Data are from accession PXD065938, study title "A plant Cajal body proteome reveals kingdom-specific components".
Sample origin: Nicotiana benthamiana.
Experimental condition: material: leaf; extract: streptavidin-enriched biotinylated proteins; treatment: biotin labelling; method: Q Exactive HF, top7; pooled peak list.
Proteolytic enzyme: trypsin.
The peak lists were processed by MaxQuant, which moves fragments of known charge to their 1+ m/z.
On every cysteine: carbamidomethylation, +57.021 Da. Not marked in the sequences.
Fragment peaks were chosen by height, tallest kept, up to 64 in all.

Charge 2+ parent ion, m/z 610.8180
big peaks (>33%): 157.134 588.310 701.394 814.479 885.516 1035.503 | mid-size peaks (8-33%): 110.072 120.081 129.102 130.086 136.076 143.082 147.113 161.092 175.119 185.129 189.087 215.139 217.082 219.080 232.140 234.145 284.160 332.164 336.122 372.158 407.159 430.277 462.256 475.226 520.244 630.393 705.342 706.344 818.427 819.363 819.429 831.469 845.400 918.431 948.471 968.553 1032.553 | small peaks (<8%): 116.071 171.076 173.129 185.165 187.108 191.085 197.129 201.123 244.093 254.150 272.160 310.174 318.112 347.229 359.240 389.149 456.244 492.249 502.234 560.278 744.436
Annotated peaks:
m/z 175.119: y(1)
m/z 232.140: y(2)
m/z 475.226: y(4)
m/z 588.310: y(5)
m/z 701.394: y(6)
m/z 814.479: y(7)
m/z 885.516: y(8)
m/z 1032.553: y(9)
m/z 189.087: b(2)
m/z 336.122: b(3)
m/z 407.159: b(4)
m/z 520.244: b(5)
m/z 968.553: y(9)-CH4SO
m/z 171.076: b(2)-H2O
m/z 318.112: b(3)-H2O
m/z 389.149: b(4)-H2O
m/z 456.244: b(5)-CH4SO
m/z 502.234: b(5)-H2O
m/z 161.092: a(2)
m/z 492.249: a(5)
m/z 157.134: AL-CO internal
m/z 185.129: AL internal
m/z 191.085: M[+15.9949]A-CO internal
m/z 219.080: M[+15.9949]A internal
m/z 244.093: NE internal
m/z 332.164: M[+15.9949]AL internal
Proposed peptide: STM[+15.9949]ALILNEGR
How sure: 0.99
Other possibilities: none
Modifications: oxidation on M3
Cleavages seen: 8 of 10
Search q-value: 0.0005
Order taken from the database: S1-T2, N8-E9